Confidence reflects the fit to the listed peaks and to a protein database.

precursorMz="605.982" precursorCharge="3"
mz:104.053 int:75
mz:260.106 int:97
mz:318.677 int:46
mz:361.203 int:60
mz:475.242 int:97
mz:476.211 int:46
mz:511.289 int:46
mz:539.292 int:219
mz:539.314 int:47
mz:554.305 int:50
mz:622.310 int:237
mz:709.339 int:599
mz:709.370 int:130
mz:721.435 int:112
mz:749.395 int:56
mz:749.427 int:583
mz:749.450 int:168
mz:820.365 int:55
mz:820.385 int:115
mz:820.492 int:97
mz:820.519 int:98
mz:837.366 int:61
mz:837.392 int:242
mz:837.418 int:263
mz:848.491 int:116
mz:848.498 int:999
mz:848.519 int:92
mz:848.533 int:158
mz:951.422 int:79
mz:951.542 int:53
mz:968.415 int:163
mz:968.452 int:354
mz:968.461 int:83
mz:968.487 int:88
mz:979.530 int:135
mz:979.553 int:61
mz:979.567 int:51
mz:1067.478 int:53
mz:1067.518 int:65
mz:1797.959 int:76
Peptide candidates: {"RPEGVPLVMQSFNWR": "high"}
Modified residues: none
Elemental formula: C82H126N24O21S
Calculated monoisotopic mass: 1814.9250 Da
Share of listed intensity explained: 68%
Measured neutral mass: 1814.924 Da
Residues whose order the peaks leave open: R1-V5, W14-R15
Peak labels:
mz:104.053 int:75 <Imm-M>
mz:260.106 int:97 <int. MQ>
mz:318.677 int:46 <b6²⁺>
mz:361.203 int:60 <y2>
mz:475.242 int:97 <y3>
mz:476.211 int:46 <y7-NH3²⁺>
mz:511.289 int:46 <n/a>
mz:539.292 int:219 <b5>
mz:539.314 int:47 <n/a>
mz:554.305 int:50 <b10²⁺>
mz:622.310 int:237 <y4>
mz:709.339 int:599 <y5>
mz:709.370 int:130 <n/a>
mz:721.435 int:112 <a7>
mz:749.395 int:56 <n/a>
mz:749.427 int:583 <b7>
mz:749.450 int:168 <n/a>
mz:820.365 int:55 <y6-NH3>
mz:820.385 int:115 <n/a>
mz:820.492 int:97 <n/a>
mz:820.519 int:98 <n/a>
mz:837.366 int:61 <n/a>
mz:837.392 int:242 <y6>
mz:837.418 int:263 <n/a>
mz:848.491 int:116 <n/a>
mz:848.498 int:999 <b8>
mz:848.519 int:92 <n/a>
mz:848.533 int:158 <n/a>
mz:951.422 int:79 <y7-NH3>
mz:951.542 int:53 <a9>
mz:968.415 int:163 <n/a>
mz:968.452 int:354 <y7>
mz:968.461 int:83 <n/a>
mz:968.487 int:88 <n/a>
mz:979.530 int:135 <b9>
mz:979.553 int:61 <n/a>
mz:979.567 int:51 <n/a>
mz:1067.478 int:53 <n/a>
mz:1067.518 int:65 <y8>
mz:1797.959 int:76 <n/a>

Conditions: In terms of species, the sample is from Fasciola hepatica. Sample details: material: extracellular vesicles from excretory-secretory products; time: adult stage, 5 h culture; extract: gravity flow dialysis isolation. The enzyme used for digestion was trypsin.